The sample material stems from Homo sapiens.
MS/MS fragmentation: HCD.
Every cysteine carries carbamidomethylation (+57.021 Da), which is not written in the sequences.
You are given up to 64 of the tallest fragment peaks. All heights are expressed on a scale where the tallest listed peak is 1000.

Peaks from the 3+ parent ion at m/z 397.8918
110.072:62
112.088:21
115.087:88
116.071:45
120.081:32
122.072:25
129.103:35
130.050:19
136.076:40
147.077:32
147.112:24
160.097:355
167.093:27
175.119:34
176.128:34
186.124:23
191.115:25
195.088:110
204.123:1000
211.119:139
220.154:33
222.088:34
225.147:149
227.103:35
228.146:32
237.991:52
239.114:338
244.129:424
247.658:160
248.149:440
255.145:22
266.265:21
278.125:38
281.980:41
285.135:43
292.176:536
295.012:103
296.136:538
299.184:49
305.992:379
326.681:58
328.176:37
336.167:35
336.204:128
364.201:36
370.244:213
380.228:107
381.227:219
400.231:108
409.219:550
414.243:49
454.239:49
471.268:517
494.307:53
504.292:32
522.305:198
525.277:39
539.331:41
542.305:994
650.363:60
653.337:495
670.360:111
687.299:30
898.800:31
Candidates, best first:
1) THGLLQAARPQ - 99%
Formula: C51H86N18O15; Intensity explained: 54%; Bond coverage: 9 of 10
Fragment assignments:
immonium H 110.07
immonium R-NH3 112.09
y1-NH3 130.05
y1 147.08
int(HG-CO) 167.09
int(HG) 195.09
a2 211.12
y2-NH3 227.10
int(AR) 228.15
b2 239.11
y2 244.13
b3-H2O 278.13
b3 296.14
int(AAR) 299.18
a4 381.23
y3 400.23
b4 409.22
y4-NH3 454.24
y4 471.27
a5 494.31
b5-H2O 504.29
b5 522.31
y5-NH3 525.28
y5 542.31
b6 650.36
y6-NH3 653.34
y6 670.36